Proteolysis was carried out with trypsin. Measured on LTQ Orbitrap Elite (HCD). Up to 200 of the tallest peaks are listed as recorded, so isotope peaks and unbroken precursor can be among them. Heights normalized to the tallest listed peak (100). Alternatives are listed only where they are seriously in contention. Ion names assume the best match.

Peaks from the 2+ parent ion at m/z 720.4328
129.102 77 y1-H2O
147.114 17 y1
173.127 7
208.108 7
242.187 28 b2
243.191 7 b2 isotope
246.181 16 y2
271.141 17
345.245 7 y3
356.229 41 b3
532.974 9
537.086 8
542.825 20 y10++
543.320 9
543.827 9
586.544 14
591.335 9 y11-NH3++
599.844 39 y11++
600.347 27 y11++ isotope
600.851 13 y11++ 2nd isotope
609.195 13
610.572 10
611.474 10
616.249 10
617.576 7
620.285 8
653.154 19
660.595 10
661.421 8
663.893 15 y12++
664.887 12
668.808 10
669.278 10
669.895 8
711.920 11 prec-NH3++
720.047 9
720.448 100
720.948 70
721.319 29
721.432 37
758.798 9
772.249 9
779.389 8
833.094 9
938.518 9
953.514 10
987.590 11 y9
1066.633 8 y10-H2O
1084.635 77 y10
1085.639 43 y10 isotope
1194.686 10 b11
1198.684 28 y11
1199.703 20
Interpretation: IKNPNTGKEIVVK (high, 99%)
Elemental formula: C64H114N18O19
Calculated monoisotopic mass: 1438.8508 Da
Mass error: +0.2 ppm
Intensity explained: 49%
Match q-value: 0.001
Observed mass: 1438.851 Da